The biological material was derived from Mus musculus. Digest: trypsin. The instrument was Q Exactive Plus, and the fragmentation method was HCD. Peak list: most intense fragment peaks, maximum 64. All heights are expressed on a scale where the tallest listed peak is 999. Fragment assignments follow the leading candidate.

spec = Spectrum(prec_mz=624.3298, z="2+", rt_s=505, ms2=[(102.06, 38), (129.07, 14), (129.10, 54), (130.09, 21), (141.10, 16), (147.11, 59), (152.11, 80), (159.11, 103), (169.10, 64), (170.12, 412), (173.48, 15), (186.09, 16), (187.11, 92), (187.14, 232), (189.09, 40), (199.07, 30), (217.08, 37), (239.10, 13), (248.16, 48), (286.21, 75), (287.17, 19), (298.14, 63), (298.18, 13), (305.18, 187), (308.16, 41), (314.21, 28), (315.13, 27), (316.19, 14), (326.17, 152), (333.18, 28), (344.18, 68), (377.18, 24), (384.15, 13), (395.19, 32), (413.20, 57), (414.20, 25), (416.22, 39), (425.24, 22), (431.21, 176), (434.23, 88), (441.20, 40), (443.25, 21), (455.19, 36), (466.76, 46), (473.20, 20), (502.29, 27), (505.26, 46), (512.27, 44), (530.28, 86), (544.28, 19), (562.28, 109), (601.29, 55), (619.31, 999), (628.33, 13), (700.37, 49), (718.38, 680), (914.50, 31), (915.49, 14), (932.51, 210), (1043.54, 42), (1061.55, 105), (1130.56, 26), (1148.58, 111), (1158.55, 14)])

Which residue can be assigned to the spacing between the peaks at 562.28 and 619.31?
The residue matching the gap of 57.03 is glycine (G), residue mass 57.02.

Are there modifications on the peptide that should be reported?
Yes. On the peptide: hydroxyisobutyrylation on K4.

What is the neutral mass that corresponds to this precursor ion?
Result 1246.645 Da; calc: (m/z − 1.00728) × 2.

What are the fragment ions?
102.06 [immonium E], 129.07 [int(GA)], 129.10 [y1-H2O], 130.09 [y1-NH3], 147.11 [y1], 159.11 [a2], 169.10 [b2-H2O], 186.09 [int(GGA)], 187.11 [b2], 189.09 [int(SE-CO)], 199.07 [int(SE-H2O)], 217.08 [int(SE)], 248.16 [y2], 286.21 [int(K[+86.0368]V-CO)], 287.17 [y3-H2O], 298.14 [b3-H2O], 305.18 [y3], 314.21 [int(K[+86.0368]V)], 315.13 [int(GGAE)], 316.19 [int(EK[+86.0368]-CO)], 326.17 [int(EK[+86.0368]-H2O)], 344.18 [int(EK[+86.0368])], 413.20 [int(SEK[+86.0368]-H2O)], 416.22 [y4-H2O], 425.24 [int(EK[+86.0368]V-H2O)], 431.21 [int(SEK[+86.0368])], 434.23 [y4], 443.25 [int(EK[+86.0368]V)], 466.76 [y9++], 502.29 [a4], 505.26 [y5], 512.27 [b4-H2O], 530.28 [b4], 544.28 [y6-H2O], 562.28 [y6], 601.29 [y7-H2O], 619.31 [y7], 700.37 [y8-H2O], 718.38 [y8], 914.50 [y9-H2O], 932.51 [y9], 1043.54 [y10-H2O], 1061.55 [y10], 1130.56 [y11-H2O], 1148.58 [y11]

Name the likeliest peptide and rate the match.
VSEK[+86.0368]VGGAEGTK - 90%